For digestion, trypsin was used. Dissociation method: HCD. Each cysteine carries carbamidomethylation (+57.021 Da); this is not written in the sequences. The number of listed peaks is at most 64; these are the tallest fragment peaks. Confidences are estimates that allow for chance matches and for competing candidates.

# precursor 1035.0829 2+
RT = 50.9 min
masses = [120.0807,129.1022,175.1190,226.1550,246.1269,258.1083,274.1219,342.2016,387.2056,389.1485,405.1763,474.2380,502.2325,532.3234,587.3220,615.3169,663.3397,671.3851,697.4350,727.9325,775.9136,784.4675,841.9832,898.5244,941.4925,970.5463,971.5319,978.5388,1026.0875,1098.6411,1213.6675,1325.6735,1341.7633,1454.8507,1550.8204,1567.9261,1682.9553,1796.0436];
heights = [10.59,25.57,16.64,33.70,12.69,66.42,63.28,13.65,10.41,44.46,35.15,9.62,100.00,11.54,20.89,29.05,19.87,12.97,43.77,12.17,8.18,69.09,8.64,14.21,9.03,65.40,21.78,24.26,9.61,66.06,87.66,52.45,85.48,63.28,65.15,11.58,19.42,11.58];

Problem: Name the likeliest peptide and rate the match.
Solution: ICLDILKDKWSPALQIR
Probability correct: 0.99
Other candidates: none found

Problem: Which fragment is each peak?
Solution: 175.1190 [y1+], 246.1269 [a2+], 274.1219 [b2+], 342.2016 [LDI internal], 387.2056 [b3+], 389.1485 [CLD internal], 474.2380 [a4+], 502.2325 [b4+], 587.3220 [a5+], 615.3169 [b5+], 671.3851 [y11++], 697.4350 [y6+], 727.9325 [y12++], 784.4675 [y7+], 841.9832 [y14++], 898.5244 [y15++], 970.5463 [y8+], 978.5388 [y16++], 1098.6411 [y9+], 1213.6675 [y10+], 1341.7633 [y11+], 1454.8507 [y12+], 1567.9261 [y13+], 1682.9553 [y14+], 1796.0436 [y15+]

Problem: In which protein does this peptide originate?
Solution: Ubiquitin-conjugating enzyme E2 N (UBE2N, P61088), residues 86 to 102.

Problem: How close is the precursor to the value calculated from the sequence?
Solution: Compared with the calculated m/z (1035.0824), the error amounts to +0.4 ppm.